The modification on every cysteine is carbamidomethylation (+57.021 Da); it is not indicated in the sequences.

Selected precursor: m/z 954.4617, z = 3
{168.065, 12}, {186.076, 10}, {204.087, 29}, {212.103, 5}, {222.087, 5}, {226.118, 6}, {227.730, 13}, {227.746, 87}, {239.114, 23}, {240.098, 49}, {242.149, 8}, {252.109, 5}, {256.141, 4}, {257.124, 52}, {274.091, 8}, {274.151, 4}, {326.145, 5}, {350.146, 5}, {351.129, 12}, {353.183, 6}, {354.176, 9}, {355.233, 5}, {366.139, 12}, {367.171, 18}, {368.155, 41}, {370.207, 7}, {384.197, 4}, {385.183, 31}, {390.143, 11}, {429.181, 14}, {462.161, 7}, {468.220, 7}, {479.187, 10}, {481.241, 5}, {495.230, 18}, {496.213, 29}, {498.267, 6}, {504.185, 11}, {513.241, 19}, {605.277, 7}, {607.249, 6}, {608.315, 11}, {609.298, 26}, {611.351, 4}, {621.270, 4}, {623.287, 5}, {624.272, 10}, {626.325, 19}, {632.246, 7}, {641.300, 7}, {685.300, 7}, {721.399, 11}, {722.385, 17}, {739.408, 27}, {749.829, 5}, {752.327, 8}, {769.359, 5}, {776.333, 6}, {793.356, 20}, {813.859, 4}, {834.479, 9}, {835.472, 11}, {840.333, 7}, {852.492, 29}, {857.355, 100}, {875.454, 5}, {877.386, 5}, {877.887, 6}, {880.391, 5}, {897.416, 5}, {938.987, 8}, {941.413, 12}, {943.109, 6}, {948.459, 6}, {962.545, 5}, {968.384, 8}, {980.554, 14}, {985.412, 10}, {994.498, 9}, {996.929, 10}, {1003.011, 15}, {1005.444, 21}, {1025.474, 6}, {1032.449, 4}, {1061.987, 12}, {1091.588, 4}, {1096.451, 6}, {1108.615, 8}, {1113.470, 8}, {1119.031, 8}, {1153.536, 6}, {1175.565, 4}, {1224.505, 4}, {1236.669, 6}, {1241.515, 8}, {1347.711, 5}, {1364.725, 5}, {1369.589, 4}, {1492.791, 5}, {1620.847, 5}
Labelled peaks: y7 at 857.355, b2 at 257.124, b2-NH3 at 240.098, b3-NH3 at 368.155, b3 at 385.183, b4-NH3 at 496.213, b7 at 852.492, b6 at 739.408, b5-NH3 at 609.298, b2-H2O at 239.114, y16++ at 1005.444, y7-CH4SO at 793.356, b4 at 513.241, b5 at 626.325, b3-H2O at 367.171, b4-H2O at 495.230, b6-NH3 at 722.385, b8 at 980.554, y7++ at 429.181, y15++ at 941.413, y17++ at 1061.987, y3 at 390.143, b5-H2O at 608.315, y4 at 504.185, b7-NH3 at 835.472, b6-H2O at 721.399, y16-NH3++ at 996.929, y8 at 985.412, internal QQP at 354.176, b7-H2O at 834.479, y8-NH3 at 968.384, b9 at 1108.615, y9 at 1113.470, internal QL at 242.149, y5 at 632.246, internal QQL at 370.207, internal PQQNH at 605.277, y7-NH3 at 840.333, internal PQQN at 468.220, y11++ at 685.300, internal QP at 226.118, y14++ iso1 at 877.887, b10 at 1236.669, y9-NH3 at 1096.451, prec-H2O+++ at 948.459, internal QQQL at 498.267, b12 at 1492.791, b11 at 1364.725, y3-CH4SO at 326.145, internal QLL at 355.233, internal NH at 252.109, y14++ at 877.386, b13 at 1620.847, b11-NH3 at 1347.711, b8-H2O at 962.545, y10++ at 621.270, b9-NH3 at 1091.588, y10-NH3 at 1224.505, y11 at 1369.589
Ranked matches:
1. QQQQLLIQQQQQQQQQPQQNHM(ox)S [almost certain, 99%]
Calculated monoisotopic mass: 2860.3635 Da; Error: -0.1 ppm; Matched intensity: 69%; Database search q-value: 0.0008; Order not fixed by the main ion series: P17-Q18, H21-S23

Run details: enzyme=trypsin. The spectra were recorded with HCD fragmentation.